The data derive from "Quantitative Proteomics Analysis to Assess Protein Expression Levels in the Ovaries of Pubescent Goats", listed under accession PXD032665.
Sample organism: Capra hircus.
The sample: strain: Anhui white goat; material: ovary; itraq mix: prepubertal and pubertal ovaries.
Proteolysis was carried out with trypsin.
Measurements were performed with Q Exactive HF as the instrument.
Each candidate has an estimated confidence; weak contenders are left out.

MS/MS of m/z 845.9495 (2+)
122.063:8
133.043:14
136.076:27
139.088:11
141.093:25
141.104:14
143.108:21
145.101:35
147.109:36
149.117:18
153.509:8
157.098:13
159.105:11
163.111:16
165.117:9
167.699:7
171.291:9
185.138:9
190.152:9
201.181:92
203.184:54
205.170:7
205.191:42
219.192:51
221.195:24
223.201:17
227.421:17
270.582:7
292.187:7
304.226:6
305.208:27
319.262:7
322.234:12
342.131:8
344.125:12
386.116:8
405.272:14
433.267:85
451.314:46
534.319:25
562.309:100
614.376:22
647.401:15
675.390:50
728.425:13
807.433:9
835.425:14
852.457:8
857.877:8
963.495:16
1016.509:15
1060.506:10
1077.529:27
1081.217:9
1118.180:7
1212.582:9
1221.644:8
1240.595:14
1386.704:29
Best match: [iTRAQ8plex]-QEIC[Carbamidomethyl]QNYK[iTRAQ8plex]
P(correct): 0.99
Competing matches: n/a
Mods: an iTRAQ 8-plex tag on the N-terminus, carbamidomethylation on C4 and an iTRAQ 8-plex tag on K8; Formula: C59[13C]14H119N19[15N]2O22S; Mass error: -7.4 ppm; Explained intensity: 41%; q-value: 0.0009; Measured neutral mass: 1689.884 Da
Ions assigned: 133.043 is C(cam) immonium, 136.076 is Y immonium, 405.272 is a1, 433.267 is b1, 451.314 is y1, 534.319 is a2, 562.309 is b2, 614.376 is y2, 647.401 is a3, 675.390 is b3, 728.425 is y3, 807.433 is a4, 835.425 is b4, 963.495 is b5, 1016.509 is y5, 1060.506 is b6-NH3, 1077.529 is b6, 1240.595 is b7